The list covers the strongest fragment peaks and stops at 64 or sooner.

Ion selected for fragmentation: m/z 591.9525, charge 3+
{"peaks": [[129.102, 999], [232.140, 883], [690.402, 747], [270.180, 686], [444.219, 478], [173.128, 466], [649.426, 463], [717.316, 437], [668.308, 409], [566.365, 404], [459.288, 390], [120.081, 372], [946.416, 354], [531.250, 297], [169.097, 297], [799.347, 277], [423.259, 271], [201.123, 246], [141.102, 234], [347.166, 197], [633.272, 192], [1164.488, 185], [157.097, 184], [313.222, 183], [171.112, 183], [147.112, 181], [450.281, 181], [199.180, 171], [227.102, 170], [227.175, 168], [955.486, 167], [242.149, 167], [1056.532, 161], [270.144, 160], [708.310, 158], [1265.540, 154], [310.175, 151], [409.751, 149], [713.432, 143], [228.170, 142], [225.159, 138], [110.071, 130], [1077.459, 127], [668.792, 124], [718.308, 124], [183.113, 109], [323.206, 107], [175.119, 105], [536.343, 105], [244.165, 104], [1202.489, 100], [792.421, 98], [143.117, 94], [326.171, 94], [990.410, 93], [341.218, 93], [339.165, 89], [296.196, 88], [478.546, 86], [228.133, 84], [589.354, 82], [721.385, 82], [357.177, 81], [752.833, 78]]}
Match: VGLAPATSMFMHSPN(deam)GR - firm
Theoretical neutral mass: 1772.8338 Da | Intensity explained: 57% | Bond coverage: 15 of 16 | From protein: Glucans biosynthesis protein G (opgG, Q9KSG8) | Location: 294-310 | Species: Vibrio cholerae | Neutral mass: 1772.836 Da | Residues the ladder does not order: V1-G2
Labelled peaks: 175.119 = y1 +R; 232.140 = y2 +G; 347.166 = y3 +N(deam); 444.219 = y4 +P; 531.250 = y5 +S; 668.308 = y6 +H; 799.347 = y7 +M; 946.416 = y8 +F; 1077.459 = y9 +M; 1164.488 = y10 +S; 1265.540 = y11 +T; 633.272 = y11^2; 668.792 = y12^2 +A; 717.316 = y13^2 +P; 752.833 = y14^2 +A; 157.097 = b2 +VG; 270.180 = b3 +L; 341.218 = b4 +A; 708.310 = y13-H2O^2; 323.206 = b4-H2O; 129.102 = a2; 313.222 = a4; 141.102 = int. AP-CO; 143.117 = int. GL-CO; 169.097 = int. AP; 171.112 = int. GL; 242.149 = int. GLA; 270.144 = int. PAT; 357.177 = int. PATS; 110.071 = imm(H); 120.081 = imm(F)

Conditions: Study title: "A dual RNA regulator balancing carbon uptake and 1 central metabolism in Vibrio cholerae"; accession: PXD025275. This sample is of Vibrio cholerae O1 biovar El Tor str. N16961 origin. The sample: material: cell lysate immunoprecipitate; genotype: wild type with SPA-tagged vcdP over-expression plasmid; treatment: anti-FLAG pull-down; medium: LB; time: mid-log phase. Protein digestion was performed with trypsin. MS instrument: Q Exactive Plus | fragmentation: HCD.